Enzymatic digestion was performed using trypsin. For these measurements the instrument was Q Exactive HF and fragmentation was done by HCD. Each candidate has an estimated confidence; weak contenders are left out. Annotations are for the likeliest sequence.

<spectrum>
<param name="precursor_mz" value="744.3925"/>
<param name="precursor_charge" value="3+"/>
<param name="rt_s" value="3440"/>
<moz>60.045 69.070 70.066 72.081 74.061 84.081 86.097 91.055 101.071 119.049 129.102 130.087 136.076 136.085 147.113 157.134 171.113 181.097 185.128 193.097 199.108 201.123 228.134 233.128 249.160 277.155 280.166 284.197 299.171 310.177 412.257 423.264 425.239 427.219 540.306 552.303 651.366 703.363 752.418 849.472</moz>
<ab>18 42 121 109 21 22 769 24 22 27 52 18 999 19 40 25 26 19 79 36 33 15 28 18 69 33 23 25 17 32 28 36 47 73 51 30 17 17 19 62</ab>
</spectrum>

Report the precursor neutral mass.
The neutral mass is 2230.156 Da, from (m/z − 1.00728) × 3.

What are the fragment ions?
mz,ion
147.113,y1
74.061,y1++
310.177,y2
423.264,y3
552.303,y4
651.366,y5
752.418,y6
849.472,y7
425.239,y7++
185.128,b2
284.197,b3
412.257,b4
129.102,y1-H2O
130.087,y1-NH3
157.134,a2
171.113,int(AV)
181.097,int(PT-H2O)
199.108,int(PT)
201.123,int(TV)
228.134,int(VQ)
249.160,int(YI-CO)
277.155,int(YI)
299.171,int(AVQ)
427.219,int(PTVE)
540.306,int(PTVEL)
703.363,int(PTVELY)
60.045,S immonium
70.066,P immonium
72.081,V immonium
84.081,K-NH3 immonium
86.097,L/I immonium
101.071,Q immonium
136.076,Y immonium

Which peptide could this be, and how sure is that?
IAVQGATSSAGYIYPTVELYK [0.99]

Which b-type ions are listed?
b2, b3 and b4.

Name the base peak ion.
mz=136.076; ion=Y immonium; description=the immonium ion of tyrosine

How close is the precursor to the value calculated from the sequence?
With a calculated m/z of 744.3913, the error comes to +1.6 ppm.